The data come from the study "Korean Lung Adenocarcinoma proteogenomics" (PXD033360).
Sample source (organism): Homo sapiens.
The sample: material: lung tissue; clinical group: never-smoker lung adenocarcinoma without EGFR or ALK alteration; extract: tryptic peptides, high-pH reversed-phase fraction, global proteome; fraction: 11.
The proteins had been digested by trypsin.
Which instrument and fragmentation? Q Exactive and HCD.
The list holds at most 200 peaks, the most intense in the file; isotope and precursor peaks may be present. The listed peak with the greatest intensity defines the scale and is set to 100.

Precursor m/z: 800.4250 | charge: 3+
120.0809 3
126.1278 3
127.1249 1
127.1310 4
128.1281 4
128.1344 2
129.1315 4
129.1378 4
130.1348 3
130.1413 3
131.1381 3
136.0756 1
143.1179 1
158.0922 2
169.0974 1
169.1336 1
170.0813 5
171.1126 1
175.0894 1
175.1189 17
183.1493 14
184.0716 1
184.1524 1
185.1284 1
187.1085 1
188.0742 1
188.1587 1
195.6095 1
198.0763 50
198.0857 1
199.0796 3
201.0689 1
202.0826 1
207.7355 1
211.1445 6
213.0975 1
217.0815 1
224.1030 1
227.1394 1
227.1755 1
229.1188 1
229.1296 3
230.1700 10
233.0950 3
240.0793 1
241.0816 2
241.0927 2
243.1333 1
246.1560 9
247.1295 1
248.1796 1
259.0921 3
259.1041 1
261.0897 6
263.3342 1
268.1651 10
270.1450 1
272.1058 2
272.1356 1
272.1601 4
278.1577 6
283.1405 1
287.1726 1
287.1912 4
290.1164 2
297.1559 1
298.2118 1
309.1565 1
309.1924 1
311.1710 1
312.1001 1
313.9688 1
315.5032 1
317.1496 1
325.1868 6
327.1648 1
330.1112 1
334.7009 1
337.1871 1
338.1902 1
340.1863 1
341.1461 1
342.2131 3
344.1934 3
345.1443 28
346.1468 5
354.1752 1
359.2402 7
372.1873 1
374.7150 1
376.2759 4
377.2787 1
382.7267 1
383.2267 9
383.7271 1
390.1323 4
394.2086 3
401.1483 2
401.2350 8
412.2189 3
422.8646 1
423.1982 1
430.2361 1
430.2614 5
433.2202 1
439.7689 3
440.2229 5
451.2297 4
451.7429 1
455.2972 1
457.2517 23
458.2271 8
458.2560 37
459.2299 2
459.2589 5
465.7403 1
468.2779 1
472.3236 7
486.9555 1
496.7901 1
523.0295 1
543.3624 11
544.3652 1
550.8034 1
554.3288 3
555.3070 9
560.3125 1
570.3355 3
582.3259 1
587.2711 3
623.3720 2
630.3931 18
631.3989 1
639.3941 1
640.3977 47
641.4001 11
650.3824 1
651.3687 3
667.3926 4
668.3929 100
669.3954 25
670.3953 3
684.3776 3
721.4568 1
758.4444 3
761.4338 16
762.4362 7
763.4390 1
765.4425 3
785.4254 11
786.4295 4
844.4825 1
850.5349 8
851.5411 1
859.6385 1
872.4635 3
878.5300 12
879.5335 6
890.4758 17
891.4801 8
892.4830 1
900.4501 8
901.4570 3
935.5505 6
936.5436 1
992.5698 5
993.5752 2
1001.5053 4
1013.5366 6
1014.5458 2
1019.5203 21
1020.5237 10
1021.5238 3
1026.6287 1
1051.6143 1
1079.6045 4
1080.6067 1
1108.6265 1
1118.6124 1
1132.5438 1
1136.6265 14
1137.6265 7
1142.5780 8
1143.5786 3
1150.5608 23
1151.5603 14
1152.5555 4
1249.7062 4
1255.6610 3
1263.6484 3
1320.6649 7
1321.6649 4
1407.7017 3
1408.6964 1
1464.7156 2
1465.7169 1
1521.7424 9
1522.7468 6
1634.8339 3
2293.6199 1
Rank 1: [TMT6plex]-GNGPLPLGGSGLMEEMSALLAR
Reliability: very high, 99%
Modified residues: a TMT 6/10/11-plex tag on the N-terminus
Monoisotopic mass: 2398.2551 Da
Matched intensity: 71%
Cleavages seen: 21 of 21
Source protein: Protein enabled homolog (ENAH, Q8N8S7)
Protein positions: 433-454
Species: Homo sapiens
Peak labels: reporter ion (126.1278) | reporter ion (127.1249) | reporter ion (127.1310) | reporter ion (128.1281) | reporter ion (128.1344) | reporter ion (129.1315) | reporter ion (129.1378) | reporter ion (130.1348) | reporter ion (130.1413) | reporter ion (131.1381) | LG-CO internal (143.1179) | y1-NH3 (158.0922) | LG internal (171.1126) | y1 (175.1189) | PL-CO internal (183.1493) | GGS-H2O internal (184.0716) | PL-CO internal isotope (184.1524) | AL internal (185.1284) | GGS internal (202.0826) | PL internal (211.1445) | LL internal (227.1755) | y2-NH3 (229.1296) | cleaved tag (230.1700) | ME-CO internal (233.0950) | EE-H2O internal (241.0816) | y2 (246.1560) | EE internal (259.0921) | GGSG internal (259.1041) | ME internal (261.0897) | GPL internal (268.1651) | MSA-H2O internal (272.1058) | SAL internal (272.1601) | b1 (287.1912) | MSA internal (290.1164) | ALL internal (298.2118) | PLGG internal (325.1868) | y3-NH3 (342.2131) | y3 (359.2402) | b2-H2O (383.2267) | MEE internal (390.1323) | b2 (401.2350) | PLGGS internal (412.2189) | a3 (430.2614) | y4-NH3 (455.2972) | b3 (458.2560) | b3 isotope (459.2589) | y4 (472.3236) | y5 (543.3624) | y5 isotope (544.3652) | b4 (555.3070) | y6 (630.3931) | y6 isotope (631.3989) | a5 (640.3977) | a5 isotope (641.4001) | b5-H2O (650.3824) | b5-NH3 (651.3687) | b5 (668.3929) | b5 isotope (669.3954) | b5 2nd isotope (670.3953) | y7 (761.4338) | y7 isotope (762.4362) | y7 2nd isotope (763.4390) | b6 (765.4425) | a7 (850.5349) | a7 isotope (851.5411) | y8-H2O (872.4635) | b7 (878.5300) | b7 isotope (879.5335) | y8 (890.4758) | y8 isotope (891.4801) | y8 2nd isotope (892.4830) | b8 (935.5505) | b9 (992.5698) | b9 isotope (993.5752) | y9-H2O (1001.5053) | y9 (1019.5203) | y9 isotope (1020.5237) | y9 2nd isotope (1021.5238) | a10 (1051.6143) | b10 (1079.6045) | b10 isotope (1080.6067) | a11 (1108.6265) | b11-H2O (1118.6124) | y10-H2O (1132.5438) | b11 (1136.6265) | b11 isotope (1137.6265) | y10 (1150.5608) | y10 isotope (1151.5603) | y10 2nd isotope (1152.5555) | b12 (1249.7062) | y11 (1263.6484) | y12 (1320.6649) | y12 isotope (1321.6649) | y13 (1407.7017) | y13 isotope (1408.6964) | y14 (1464.7156) | y14 isotope (1465.7169) | y15 (1521.7424) | y15 isotope (1522.7468) | y16 (1634.8339)